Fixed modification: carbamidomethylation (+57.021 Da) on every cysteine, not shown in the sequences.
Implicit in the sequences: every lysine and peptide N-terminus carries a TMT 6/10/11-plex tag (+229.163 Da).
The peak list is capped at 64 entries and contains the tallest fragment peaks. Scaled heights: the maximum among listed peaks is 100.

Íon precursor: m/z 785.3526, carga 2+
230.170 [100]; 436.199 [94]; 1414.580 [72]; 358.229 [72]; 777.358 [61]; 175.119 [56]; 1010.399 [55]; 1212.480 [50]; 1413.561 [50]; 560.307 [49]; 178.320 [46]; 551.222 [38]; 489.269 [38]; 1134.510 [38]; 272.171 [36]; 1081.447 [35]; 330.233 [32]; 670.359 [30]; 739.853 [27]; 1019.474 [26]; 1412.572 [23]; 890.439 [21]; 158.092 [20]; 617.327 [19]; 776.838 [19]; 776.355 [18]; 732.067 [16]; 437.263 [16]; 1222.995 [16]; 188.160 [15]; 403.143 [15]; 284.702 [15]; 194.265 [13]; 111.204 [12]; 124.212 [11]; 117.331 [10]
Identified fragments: 175.119 (y1+ +R), 436.199 (y3+ +CT), 551.222 (y4+ +D), 1010.399 (y8+), 1081.447 (y9+ +A), 1212.480 (y10+ +M), 358.229 (b1+ +Q), 489.269 (b2+ +M), 560.307 (b3+ +A), 617.327 (b4+ +G), 777.358 (b5+ +C), 890.439 (b6+ +L), 1019.474 (b7+ +E), 1134.510 (b8+ +D), 158.092 (y1-NH3+), 330.233 (a1+), 776.355 (p-H2O++), 776.838 (p-NH3++), 230.170 (cleaved tag)
Peptide call: QMAGCLEDCTR (99%)
Modified residues: only the fixed ones
Mass error: -2.7 ppm
Matched intensity: 67%
Backbone bonds with an ion: 9 of 10
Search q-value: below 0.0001
Protein: DNA-directed RNA polymerase, mitochondrial (POLRMT, O00411)
Protein's organism: Homo sapiens

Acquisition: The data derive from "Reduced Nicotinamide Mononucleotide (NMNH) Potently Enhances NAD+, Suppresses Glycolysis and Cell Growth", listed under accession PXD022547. The biological material was derived from Homo sapiens. The study tests whether reduced nicotinamide mononucleotide (NMNH) raises NAD+ and NADH more strongly than NMN and how it affects glycolysis, the TCA cycle and cell growth. Proteomics of human cultured cells treated with NMNH or control used TMT sixplex labelling, so each run holds a mix of conditions, apparently split into HPLC fractions. Experimental condition: material: cultured cells. Cleavage enzyme: trypsin. These are HCD spectra acquired on Orbitrap Fusion Lumos.